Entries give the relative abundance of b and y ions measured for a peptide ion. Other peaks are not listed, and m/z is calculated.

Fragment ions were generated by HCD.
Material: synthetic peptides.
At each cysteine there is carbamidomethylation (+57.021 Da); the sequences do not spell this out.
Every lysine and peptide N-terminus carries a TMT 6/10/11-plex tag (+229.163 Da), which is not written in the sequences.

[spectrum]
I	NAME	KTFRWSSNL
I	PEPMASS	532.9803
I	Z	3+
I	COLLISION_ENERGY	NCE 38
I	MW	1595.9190
132.102   685 y1
246.145   257 y2
294.218   457 b1(2+)
333.177   86 y3
344.742   257 b2(2+)
418.276   371 b3(2+)
496.326   400 b4(2+)
632.882   143 b6(2+)
676.398   628 b7(2+)
733.419   1000 b8(2+)
1010.505   314 y8

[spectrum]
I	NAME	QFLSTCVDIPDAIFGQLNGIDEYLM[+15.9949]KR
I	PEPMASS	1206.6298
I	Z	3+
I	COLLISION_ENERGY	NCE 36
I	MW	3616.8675
120.081   30 imm(F)
175.119   80 y1
266.692   10 y2(2+)
358.229   230 b1
478.283   30 y5(2+)
505.297   220 b2
532.377   50 y2
542.805   130 y6(2+)
618.381   280 b3
679.412   10 y3
685.371   20 y9(2+)
705.413   180 b4
742.392   30 y10(2+)
792.496   10 y4
798.935   30 y11(2+)
806.461   160 b5
862.964   10 y12(2+)
955.560   20 y5
965.009   50 y14(2+)
966.492   160 b6
1057.069   60 y16(2+)
1065.560   130 b7
1084.602   60 y6
1114.583   10 y17(2+)
1163.109   70 y18(2+)
1180.587   1000 b8
1199.629   40 y7
1219.651   50 y19(2+)
1293.671   580 b9
1369.735   30 y9
1483.778   50 y10
1505.751   60 b11
1576.788   30 b12
1596.862   20 y11
1689.872   40 b13
1781.942   20 y13

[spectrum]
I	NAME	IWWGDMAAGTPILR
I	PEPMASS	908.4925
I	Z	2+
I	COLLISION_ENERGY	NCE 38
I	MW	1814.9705
175.119   380 y1
288.203   50 y2
343.254   1000 b1
498.340   190 y4
529.334   440 b2
599.388   20 y5
656.409   80 y6
715.413   120 b3
727.446   70 y7
772.434   50 b4
798.483   80 y8
887.461   290 b5
929.524   570 y9
1018.502   80 b6
1044.551   50 y10
1089.539   100 b7
1101.572   240 y11
1160.576   50 b8
1217.598   50 b9
1287.651   180 y12
1318.645   50 b10
1473.731   250 y13
1641.866   10 b13

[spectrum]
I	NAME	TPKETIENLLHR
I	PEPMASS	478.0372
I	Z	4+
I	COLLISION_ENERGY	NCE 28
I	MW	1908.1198
156.593   40 y2(2+)
175.119   150 y1
213.135   40 y3(2+)
269.677   40 y4(2+)
312.178   330 y2
326.698   40 y5(2+)
331.218   60 b1
391.219   30 y6(2+)
393.268   240 b3(2+)
425.262   500 y3
457.789   430 b4(2+)
508.313   1000 b5(2+)
538.346   170 y4
564.855   560 b6(2+)
629.376   510 b7(2+)
652.389   300 y5
686.398   670 b8(2+)
742.940   130 b9(2+)
781.432   220 y6
799.482   20 b10(2+)
894.516   20 y7

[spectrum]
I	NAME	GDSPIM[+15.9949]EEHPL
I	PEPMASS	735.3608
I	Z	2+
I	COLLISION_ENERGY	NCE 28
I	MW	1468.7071
229.155   750 y2
287.192   20 b1
366.214   170 y3
402.219   210 b2
489.251   110 b3
495.256   60 y4
621.287   1000 b9(2+)
624.299   20 y5
669.813   70 b10(2+)
699.387   230 b5
771.334   20 y6
846.423   70 b6
975.465   80 b7
1068.503   30 y9
1104.508   330 b8
1241.567   130 b9

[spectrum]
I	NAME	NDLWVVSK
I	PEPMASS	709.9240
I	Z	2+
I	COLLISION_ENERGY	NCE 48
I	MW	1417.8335
344.213   200 b1
376.276   100 y1
459.240   1000 b2
463.308   140 y2
562.376   70 y3
572.324   250 b3
661.445   30 y4
758.403   90 b4
857.472   30 b5

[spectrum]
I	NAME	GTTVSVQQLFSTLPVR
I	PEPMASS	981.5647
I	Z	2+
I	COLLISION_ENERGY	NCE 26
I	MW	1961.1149
175.119   352 y1
287.192   259 b1
371.240   852 y3
388.239   352 b2
484.324   148 y4
489.287   333 b3
588.355   1000 b4
672.404   370 y6
675.387   333 b5
774.456   648 b6
819.472   407 y7
902.514   444 b7
932.556   296 y8
1030.573   352 b8
1060.615   333 y9
1143.657   333 b9
1188.674   556 y10
1287.742   185 y11
1290.725   333 b10
1374.774   852 y12
1473.842   370 y13
1478.805   130 b12
1574.890   352 y14
1591.889   426 b13

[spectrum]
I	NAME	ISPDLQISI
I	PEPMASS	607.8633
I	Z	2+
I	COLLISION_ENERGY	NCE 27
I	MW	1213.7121
132.102   30 y1
219.134   320 y2
332.218   100 y3
343.254   40 b1
430.286   80 b2
642.366   480 b4
755.450   270 b5
883.509   1000 b6
996.593   230 b7

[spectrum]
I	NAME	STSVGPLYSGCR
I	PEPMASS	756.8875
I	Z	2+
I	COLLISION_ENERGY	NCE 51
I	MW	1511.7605
175.119   580 y1
317.202   470 b1
335.150   70 y2
392.171   100 y3
418.250   420 b2
479.203   80 y4
505.282   1000 b3
604.350   340 b4
642.266   60 y5
661.372   930 b5
755.350   20 y6
758.425   50 b6
852.403   20 y7
871.509   30 b7
909.425   60 y8
1008.493   30 y9

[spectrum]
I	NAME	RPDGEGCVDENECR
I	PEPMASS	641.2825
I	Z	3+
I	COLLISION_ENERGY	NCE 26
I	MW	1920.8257
175.119   70 y1
193.639   10 b1(2+)
299.679   1000 b3(2+)
335.150   480 y2
386.271   20 b1
392.711   210 b5(2+)
411.656   10 y6(2+)
421.222   50 b6(2+)
464.192   20 y3
501.237   130 b7(2+)
541.206   20 y8(2+)
550.771   150 b8(2+)
578.235   120 y4
598.351   40 b3
608.285   890 b9(2+)
672.806   210 b10(2+)
707.278   350 y5
729.828   120 b11(2+)
768.788   30 y13(2+)
794.349   870 b12(2+)
822.305   220 y6
874.364   140 b13(2+)
921.373   100 y7
1081.404   20 y8
1138.425   80 y9
1324.489   330 y11

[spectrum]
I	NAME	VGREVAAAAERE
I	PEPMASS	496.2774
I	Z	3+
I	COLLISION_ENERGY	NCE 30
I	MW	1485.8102
148.060   180 y1
271.684   370 b3(2+)
304.162   300 y2
336.206   330 b4(2+)
386.260   80 b2
421.258   110 b6(2+)
433.204   90 y3
456.777   130 b7(2+)
492.295   390 b8(2+)
504.241   230 y4
527.814   700 b9(2+)
575.278   380 y5
592.335   1000 b10(2+)
646.315   450 y6
717.353   390 y7
816.421   240 y8
945.464   90 y9

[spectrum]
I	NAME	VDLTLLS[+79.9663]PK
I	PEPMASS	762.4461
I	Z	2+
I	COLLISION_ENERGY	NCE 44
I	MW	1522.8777
329.239   240 b1
376.276   420 y1
444.266   1000 b2
473.328   850 y2
557.350   270 b3
658.397   470 b4
771.481   260 b5
884.565   90 b6

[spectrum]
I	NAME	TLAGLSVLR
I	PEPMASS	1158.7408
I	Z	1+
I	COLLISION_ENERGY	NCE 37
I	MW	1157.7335
175.119   480 y1
288.203   140 y2
331.218   300 b1
444.302   440 b2
474.303   100 y4
515.339   510 b3
572.361   810 b4
644.409   140 y6
685.445   720 b5
715.446   140 y7
772.477   1000 b6
828.530   90 y8
871.545   570 b7
984.629   490 b8